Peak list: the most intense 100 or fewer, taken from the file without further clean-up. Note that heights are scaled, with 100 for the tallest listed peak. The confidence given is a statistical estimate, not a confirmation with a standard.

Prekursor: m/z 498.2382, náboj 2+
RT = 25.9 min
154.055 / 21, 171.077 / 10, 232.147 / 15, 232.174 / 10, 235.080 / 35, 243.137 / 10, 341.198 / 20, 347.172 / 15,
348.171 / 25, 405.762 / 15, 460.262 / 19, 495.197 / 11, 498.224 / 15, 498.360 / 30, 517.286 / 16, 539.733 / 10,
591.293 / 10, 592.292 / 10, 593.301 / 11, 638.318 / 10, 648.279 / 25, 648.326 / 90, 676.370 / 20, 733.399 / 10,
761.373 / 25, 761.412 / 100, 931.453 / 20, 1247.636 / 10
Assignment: SM[+15.9949]IGMIDGR (very high)
Modified residues: oxidation on M2
Calculated monoisotopic mass: 994.4576 Da
Intensity explained: 51%
Cleavages seen: 6 of 8
Labelled peaks:
232.147,y2
347.172,y3
460.262,y4
591.293,y5
648.326,y6
761.412,y7
235.080,b2
348.171,b3
171.077,b2-CH4SO

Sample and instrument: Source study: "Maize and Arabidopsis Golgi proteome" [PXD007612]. Species in the dataset: Arabidopsis thaliana and Zea mays. Sucrose-gradient flotation centrifugation of membranes, optional free-flow electrophoresis fractionation, acetone precipitation, overnight trypsin digestion; nanoLC on C18 ChromXP trap and analytical columns (120 min) coupled to a TripleTOF 5600 plus. Enzymatic digestion was performed using trypsin. Recorded on TripleTOF 5600.